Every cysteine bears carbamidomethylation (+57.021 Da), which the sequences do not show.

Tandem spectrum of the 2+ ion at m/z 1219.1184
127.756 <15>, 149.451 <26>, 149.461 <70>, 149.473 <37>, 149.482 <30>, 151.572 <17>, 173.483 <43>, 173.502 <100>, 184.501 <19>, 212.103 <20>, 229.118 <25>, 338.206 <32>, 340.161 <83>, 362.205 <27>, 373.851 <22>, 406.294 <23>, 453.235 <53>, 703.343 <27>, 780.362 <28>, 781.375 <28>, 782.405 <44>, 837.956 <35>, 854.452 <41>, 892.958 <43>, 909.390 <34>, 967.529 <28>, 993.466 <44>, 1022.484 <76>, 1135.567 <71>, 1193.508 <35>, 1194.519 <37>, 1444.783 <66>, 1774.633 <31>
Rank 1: (pyro)-QLIDSNPNQPLVILEMESGASAK (confidence 0.90)
Mods: cyclisation to pyroglutamate on the N-terminus
Chemical formula: C105H173N27O37S
Precursor mass error: +0.7 ppm
Matched intensity: 37%
Source protein: Alanine--tRNA ligase, cytoplasmic (Aars1, Q8BGQ7)
Organism: Mus musculus
Precursor neutral mass: 2436.222 Da
Marked peaks:
ion	m/z
y(8)	780.36
y(9)	909.39
y(10)	1022.48
y(11)	1135.57
y(14)	1444.78
b(3)	338.21
b(4)	453.24
b(9)	993.47
int(PNQ)	340.16

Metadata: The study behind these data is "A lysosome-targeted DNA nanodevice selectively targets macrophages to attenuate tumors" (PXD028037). The material is from Mus musculus. Cleaved with trypsin. The spectra come from Orbitrap Fusion Lumos, and fragmentation was by HCD.